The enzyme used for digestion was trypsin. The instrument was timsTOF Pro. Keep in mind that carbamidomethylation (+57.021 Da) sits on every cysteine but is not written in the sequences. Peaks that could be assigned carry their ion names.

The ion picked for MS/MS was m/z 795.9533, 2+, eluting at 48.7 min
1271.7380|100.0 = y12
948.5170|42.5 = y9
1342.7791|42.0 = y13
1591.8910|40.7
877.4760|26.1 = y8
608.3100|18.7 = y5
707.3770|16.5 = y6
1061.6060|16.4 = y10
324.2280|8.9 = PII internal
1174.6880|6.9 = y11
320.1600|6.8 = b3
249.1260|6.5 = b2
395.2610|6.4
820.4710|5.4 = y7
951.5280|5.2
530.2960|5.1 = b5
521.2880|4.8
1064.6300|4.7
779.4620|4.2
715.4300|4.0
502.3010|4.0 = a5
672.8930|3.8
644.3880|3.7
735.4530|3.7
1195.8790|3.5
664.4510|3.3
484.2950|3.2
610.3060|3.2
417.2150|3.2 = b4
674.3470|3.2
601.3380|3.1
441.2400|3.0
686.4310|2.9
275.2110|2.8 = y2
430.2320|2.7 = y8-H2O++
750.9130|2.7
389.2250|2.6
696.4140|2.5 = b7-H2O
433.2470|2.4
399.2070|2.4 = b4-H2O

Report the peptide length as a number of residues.
It contains 15 residues.

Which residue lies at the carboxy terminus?
Residue: lysine (K).

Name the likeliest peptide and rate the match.
TFAPIIAGIVSMDKK
Conf.: near certain
Other candidates: n/a

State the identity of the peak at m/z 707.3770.
m/z 707.3770: y6, the last 6 residues (VSMDKK), charge 1+.

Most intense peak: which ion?
m/z 1271.7380 is due to y12, that is, the last 12 residues (PIIAGIVSMDKK), charge 1+.

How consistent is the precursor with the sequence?
m/z (calc) = 795.9498; error = +4.4 ppm.